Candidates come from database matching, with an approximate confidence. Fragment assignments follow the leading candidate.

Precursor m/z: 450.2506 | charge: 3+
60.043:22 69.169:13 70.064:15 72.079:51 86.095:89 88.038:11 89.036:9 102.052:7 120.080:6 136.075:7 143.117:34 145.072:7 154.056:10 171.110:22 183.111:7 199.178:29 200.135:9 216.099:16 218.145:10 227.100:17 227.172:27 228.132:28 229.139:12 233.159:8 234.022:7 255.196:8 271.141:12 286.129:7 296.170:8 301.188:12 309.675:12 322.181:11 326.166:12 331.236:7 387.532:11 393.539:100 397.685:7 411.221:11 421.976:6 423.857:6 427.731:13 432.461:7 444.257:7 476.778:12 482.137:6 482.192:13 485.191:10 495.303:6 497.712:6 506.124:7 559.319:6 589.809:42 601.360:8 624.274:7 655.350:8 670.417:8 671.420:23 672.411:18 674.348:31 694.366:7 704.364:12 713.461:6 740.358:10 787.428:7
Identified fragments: none
Rank 1: none found
Measured neutral mass: 1347.730 Da

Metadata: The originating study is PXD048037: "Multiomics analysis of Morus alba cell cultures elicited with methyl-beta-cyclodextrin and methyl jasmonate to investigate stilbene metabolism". Organism of origin: Morus alba. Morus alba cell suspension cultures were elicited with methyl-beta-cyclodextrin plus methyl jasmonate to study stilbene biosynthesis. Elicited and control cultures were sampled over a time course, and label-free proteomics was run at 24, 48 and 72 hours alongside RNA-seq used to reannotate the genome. Conditions of this sample: material: suspension culture cells; extract: total protein, phenol extraction, tryptic digest. Proteolysis was carried out with trypsin. Fragment spectra were generated by CID and measured on 6550 iFunnel Q-TOF LC/MS.